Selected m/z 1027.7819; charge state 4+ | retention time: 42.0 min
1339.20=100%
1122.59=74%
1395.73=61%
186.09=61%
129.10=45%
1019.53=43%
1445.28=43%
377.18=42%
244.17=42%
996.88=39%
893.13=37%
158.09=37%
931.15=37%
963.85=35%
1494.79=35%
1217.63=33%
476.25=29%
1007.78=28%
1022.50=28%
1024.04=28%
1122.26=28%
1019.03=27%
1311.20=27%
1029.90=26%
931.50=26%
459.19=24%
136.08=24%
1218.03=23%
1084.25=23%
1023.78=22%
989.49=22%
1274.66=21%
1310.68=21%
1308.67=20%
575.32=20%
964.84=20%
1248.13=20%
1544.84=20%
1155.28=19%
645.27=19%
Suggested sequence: NAGTDWVNYVVVIGDSEMESGKLTVTVREESELKKPK
How sure: 0.90
Could also be: none close
Mods: none
Calculated monoisotopic mass: 4107.0834 Da
Error: +3.7 ppm
Matched intensity: 65%
Bond coverage: 12 of 36
Protein: Threonine--tRNA ligase (thrS, Q6M057)
Protein's organism: Methanococcus maripaludis
Measured neutral mass: 4107.098 Da
Order not shown by the fragments: N1-A2, G3-D5, D15-K35, P36-K37
Ions assigned:
m/z 129.10: y1-H2O
m/z 136.08: immonium Y
m/z 158.09: a2
m/z 186.09: b2
m/z 244.17: y2
m/z 377.18: internal-VNY
m/z 459.19: b5
m/z 476.25: internal-VNYV
m/z 645.27: b6
m/z 893.13: y24^3
m/z 963.85: y26^3
m/z 996.88: y27^3
m/z 1029.90: y28^3
m/z 1084.25: y29^3
m/z 1122.26: y30^3
m/z 1122.59: y30^3 13C
m/z 1155.28: y31^3
m/z 1310.68: y23^2
m/z 1339.20: y24^2
m/z 1395.73: y25^2
m/z 1445.28: y26^2
m/z 1494.79: y27^2

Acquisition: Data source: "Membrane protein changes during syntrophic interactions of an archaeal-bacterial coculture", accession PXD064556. The study's record names Nitratidesulfovibrio vulgaris str. Hildenborough and Methanococcus maripaludis S2. Experimental condition: treatment: monoculture; material: whole cells; medium: CCMA medium, anaerobic, 37 °C; time: stationary phase. Proteins were digested with trypsin. The spectra come from Orbitrap Exploris 480, and fragmentation was by HCD.